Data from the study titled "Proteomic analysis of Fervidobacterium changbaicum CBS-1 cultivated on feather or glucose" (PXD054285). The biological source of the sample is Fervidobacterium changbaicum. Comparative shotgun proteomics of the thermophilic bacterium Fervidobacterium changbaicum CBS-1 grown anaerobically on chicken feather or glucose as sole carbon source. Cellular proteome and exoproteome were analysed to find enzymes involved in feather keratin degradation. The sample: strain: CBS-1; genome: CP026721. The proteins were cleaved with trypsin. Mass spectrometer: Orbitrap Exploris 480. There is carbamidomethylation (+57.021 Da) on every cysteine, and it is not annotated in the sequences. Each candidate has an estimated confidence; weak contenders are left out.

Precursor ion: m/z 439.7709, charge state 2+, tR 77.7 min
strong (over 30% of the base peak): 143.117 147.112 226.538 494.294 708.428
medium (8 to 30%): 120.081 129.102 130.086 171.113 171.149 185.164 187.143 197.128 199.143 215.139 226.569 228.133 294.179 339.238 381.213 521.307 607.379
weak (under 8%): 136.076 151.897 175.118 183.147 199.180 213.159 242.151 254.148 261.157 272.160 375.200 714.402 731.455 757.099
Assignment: GLTLLSFK
P(correct): 0.99
Mass error: -0.1 ppm
Explained intensity: 69%
Bond coverage: 6 of 7
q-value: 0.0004
Source protein: LysM peptidoglycan-binding domain-containing protein (CBS1_02480, A0ABX5QQW4)
Protein's organism: Fervidobacterium changbaicum
Observed mass: 877.527 Da
Order taken from the database: G1-L2
Assigned peaks: y1 = 147.11 | y2 = 294.18 | y3 = 381.21 | y4 = 494.29 | y5 = 607.38 | y6 = 708.43 | b2 = 171.11 | b3 = 272.16 | y1-18 = 129.10 | y1-17 = 130.09 | b3-18 = 254.15 | a2 = 143.12 | LT-28 internal = 187.14 | LT-18 internal = 197.13 | LT internal = 215.14 | immonium F = 120.08